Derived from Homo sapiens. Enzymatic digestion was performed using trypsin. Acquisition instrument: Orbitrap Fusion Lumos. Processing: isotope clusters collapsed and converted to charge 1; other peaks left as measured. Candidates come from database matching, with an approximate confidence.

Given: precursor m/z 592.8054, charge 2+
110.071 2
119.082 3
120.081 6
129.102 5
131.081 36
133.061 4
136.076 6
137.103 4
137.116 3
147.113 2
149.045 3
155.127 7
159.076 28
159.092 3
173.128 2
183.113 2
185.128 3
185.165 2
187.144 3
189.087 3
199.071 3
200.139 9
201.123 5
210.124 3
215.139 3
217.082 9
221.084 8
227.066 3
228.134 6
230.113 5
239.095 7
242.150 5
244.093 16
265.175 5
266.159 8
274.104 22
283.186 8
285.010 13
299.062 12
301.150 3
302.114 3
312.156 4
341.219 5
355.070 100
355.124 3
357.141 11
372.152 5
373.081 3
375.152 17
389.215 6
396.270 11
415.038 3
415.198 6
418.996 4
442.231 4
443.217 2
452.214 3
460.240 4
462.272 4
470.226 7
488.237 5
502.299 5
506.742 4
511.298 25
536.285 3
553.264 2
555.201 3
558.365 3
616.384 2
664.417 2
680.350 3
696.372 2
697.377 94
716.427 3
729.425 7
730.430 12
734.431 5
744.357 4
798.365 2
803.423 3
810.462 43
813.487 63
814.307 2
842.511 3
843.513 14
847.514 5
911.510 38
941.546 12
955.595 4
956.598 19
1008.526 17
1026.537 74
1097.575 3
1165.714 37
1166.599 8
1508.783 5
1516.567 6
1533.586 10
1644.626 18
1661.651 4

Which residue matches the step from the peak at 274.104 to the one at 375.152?
The residue matching the gap of 101.048 is threonine (T), residue mass 101.048.

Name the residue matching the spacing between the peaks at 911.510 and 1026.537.
The interval measures 115.027 and matches aspartate (D), residue mass 115.027.

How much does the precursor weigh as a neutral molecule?
Using (m/z − 1.00728) × 2, the mass is 1183.596 Da.

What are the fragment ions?
155.127 [y1]; 283.186 [y2]; 396.270 [y3]; 511.298 [y4]; 697.377 [y5]; 810.462 [y6]; 911.510 [y7]; 1026.537 [y8]; 1097.575 [y9]; 159.076 [b2]; 274.104 [b3]; 375.152 [b4]; 488.237 [b5]; 137.116 [y1-H2O]; 265.175 [y2-H2O]; 266.159 [y2-NH3]; 680.350 [y5-NH3]; 1008.526 [y8-H2O]; 357.141 [b4-H2O]; 470.226 [b5-H2O]; 131.081 [a2]; 460.240 [a5]; 187.144 [int TL-CO]; 189.087 [int DT-CO]; 199.071 [int DT-H2O]; 215.139 [int TL]; 217.082 [int DT]; 242.150 [int IQ]; 302.114 [int WD]; 415.198 [int LWD]; 159.092 [immonium W]

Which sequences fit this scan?
SADTLWDIQK[Label:13C(6)15N(2)] (firm, 99%)

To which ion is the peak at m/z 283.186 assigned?
m/z 283.186 = y2; the last 2 residues (QK), charge 1+.

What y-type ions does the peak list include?
y1, y2, y3, y4, y5, y6, y7, y8 and y9.

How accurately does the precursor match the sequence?
Since the calculated m/z is 592.8055, the error works out to -0.2 ppm.

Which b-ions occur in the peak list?
b2, b3, b4 and b5.